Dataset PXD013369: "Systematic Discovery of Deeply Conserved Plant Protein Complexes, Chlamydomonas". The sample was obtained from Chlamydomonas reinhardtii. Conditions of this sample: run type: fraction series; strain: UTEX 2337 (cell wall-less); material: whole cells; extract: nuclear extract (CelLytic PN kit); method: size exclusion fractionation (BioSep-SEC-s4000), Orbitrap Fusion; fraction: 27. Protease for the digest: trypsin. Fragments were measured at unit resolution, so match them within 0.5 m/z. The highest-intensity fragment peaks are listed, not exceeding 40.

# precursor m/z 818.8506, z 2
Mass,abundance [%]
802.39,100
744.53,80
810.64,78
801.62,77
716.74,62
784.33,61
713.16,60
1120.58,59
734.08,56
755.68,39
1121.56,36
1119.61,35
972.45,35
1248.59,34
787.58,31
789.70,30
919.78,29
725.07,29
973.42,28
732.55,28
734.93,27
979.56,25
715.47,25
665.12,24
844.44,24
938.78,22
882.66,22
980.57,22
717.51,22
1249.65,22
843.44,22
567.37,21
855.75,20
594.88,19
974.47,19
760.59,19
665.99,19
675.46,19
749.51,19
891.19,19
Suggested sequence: GNFAQFEEM[+15.9949]YEQK 0.90
Modifications: oxidation on M9; Chemical formula: C72H101N17O25S; Mass error: -0.5 ppm; Backbone bonds with an ion: 4 of 12; Protein match: ABC transporter domain-containing protein (CHLRE_01g034950v5, A0A2K3E754); Position in protein: 418-430; Order not fixed by the main ion series: G1-Q5, E8-M9, Y10-K13
Assignments: y4+ at 567.37, y6+ at 843.44, y7+ at 972.45, y7+ 13C at 973.42, y8+ at 1119.61